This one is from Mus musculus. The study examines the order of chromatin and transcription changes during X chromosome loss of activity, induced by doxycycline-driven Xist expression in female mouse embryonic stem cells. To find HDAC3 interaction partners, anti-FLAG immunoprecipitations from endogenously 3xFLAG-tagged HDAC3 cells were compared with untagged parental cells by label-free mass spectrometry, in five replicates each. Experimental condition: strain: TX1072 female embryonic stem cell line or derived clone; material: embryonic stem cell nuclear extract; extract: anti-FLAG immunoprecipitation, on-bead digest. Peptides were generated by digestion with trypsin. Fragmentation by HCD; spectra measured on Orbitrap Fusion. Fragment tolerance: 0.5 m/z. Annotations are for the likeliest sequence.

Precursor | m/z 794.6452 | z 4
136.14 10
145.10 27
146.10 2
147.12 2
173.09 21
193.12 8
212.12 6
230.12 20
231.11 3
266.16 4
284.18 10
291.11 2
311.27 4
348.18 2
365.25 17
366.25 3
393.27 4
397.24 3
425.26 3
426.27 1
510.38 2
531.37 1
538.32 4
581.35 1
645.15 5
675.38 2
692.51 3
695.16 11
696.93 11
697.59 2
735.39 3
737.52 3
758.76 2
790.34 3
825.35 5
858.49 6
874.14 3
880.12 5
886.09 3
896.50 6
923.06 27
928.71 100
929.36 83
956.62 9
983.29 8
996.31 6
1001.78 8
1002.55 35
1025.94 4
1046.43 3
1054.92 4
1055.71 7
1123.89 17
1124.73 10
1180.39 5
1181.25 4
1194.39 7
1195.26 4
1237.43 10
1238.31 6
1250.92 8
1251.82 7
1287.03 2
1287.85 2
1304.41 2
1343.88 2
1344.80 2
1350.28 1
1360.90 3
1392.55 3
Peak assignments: 284.18 y2 +HK, 397.24 y3 +I, 510.38 y4 +L, 581.35 y5 +A, 695.16 y6 +N, 874.14 y15(2+), 1123.89 y19(2+), 1180.39 y20(2+) +I, 1237.43 y21(2+) +N, 928.71 y24(3+) +PNV, 983.29 y25(3+) +Y, 173.09 b2 +TA, 230.12 b3 +G, 393.27 b4 +Y, 266.16 y2-H2O, 212.12 b3-H2O, 145.10 a2, 365.25 a4, 675.38 a7, 790.34 precursor-H2O(4+), 136.14 imm Y
Best candidate: TAGYPNVNIHNFTTSWRDGMAFNALIHK
Confidence: secure
Modifications: none; Elemental formula: C143H211N41O40S; Cleavages seen: 12 of 27; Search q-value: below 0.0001; Protein: Spectrin beta chain, non-erythrocytic 1 (Sptbn1, Q62261); Protein positions: 187-214; Species: Mus musculus